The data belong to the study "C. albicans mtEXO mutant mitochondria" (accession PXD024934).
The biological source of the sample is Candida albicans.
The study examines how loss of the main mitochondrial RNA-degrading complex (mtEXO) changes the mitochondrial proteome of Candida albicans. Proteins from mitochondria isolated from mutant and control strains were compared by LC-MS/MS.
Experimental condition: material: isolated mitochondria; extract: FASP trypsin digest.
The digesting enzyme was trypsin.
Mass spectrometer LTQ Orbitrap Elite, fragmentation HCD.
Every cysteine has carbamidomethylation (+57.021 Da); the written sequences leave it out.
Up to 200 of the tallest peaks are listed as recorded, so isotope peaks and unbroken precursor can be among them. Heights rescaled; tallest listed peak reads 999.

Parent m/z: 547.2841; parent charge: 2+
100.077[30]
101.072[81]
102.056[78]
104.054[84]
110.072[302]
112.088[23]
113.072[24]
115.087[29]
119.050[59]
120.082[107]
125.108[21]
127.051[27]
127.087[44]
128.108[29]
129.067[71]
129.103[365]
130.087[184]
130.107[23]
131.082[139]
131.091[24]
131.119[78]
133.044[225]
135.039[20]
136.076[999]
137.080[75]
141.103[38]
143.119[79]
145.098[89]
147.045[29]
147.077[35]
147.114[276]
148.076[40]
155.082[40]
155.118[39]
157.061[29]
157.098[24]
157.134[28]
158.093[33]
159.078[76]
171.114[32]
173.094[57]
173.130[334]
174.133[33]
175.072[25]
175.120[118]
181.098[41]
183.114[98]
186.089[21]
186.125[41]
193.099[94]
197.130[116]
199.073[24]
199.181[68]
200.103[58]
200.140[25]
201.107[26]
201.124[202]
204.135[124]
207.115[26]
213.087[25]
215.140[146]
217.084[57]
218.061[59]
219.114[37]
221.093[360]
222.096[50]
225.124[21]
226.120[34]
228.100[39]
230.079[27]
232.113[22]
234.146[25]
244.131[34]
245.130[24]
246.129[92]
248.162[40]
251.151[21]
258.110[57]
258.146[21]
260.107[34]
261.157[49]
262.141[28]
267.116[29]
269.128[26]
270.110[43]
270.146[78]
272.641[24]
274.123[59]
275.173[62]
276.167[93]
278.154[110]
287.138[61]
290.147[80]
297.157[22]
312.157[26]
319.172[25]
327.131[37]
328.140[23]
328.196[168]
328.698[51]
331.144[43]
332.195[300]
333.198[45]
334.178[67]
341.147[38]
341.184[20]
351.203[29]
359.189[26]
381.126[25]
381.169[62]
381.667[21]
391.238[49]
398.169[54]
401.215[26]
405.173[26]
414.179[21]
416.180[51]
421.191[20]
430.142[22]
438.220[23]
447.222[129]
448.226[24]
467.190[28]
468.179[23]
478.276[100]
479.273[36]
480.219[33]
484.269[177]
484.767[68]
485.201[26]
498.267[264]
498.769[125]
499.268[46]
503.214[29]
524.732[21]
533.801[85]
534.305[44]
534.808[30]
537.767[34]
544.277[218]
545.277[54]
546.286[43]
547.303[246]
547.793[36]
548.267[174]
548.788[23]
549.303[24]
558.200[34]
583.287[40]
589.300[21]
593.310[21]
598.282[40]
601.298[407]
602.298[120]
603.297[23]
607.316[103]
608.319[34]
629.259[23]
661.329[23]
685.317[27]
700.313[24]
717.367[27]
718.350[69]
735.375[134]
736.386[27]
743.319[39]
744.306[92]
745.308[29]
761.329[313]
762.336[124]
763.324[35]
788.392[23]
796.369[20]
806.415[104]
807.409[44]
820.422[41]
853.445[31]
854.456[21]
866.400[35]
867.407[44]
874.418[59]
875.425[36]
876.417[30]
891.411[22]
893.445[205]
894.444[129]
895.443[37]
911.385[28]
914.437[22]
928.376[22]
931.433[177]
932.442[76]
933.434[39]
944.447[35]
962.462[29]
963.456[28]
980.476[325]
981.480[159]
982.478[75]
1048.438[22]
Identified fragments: 147.11 y1 +K | 278.15 y2 +M | 391.24 y3 +I | 478.28 y4 +S | 607.32 y5 +E | 735.38 y6 +Q | 806.42 y7 +A | 893.45 y8 +S | 447.22 y8²⁺ | 980.48 y9 +S | 201.12 b2 +IS | 129.10 y1-H2O | 130.09 y1-NH3 | 589.30 y5-H2O | 717.37 y6-H2O | 718.35 y6-NH3 | 876.42 y8-NH3 | 438.22 y8-H2O²⁺ | 962.46 y9-H2O | 183.11 b2-H2O | 270.15 b3-H2O | 341.18 b4-H2O | 598.28 b6-H2O | 685.32 b7-H2O | 173.13 a2 | 269.13 SAQ-H2O internal | 287.14 SAQ internal | 416.18 SAQE internal | 101.07 imm. Q | 102.06 imm. E | 104.05 imm. M | 130.11 y1-H2O isotope | 131.09 y1-NH3 isotope | 174.13 a2 isotope | 608.32 y5 isotope | 894.44 y8 isotope | 895.44 y8 2nd isotope | 981.48 y9 isotope | 982.48 y9 2nd isotope
Best hit: ISSAQESIMK, firm, 99%
PTMs: none
Monoisotopic mass: 1092.5485 Da
Share of listed intensity explained: 27%
Bond coverage: 9 of 9
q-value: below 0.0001
From protein: Sla2p (SLA2, A0A1D8PRF5)
Protein positions: 481-490
Taxon: Candida albicans
Residues the ladder does not order: none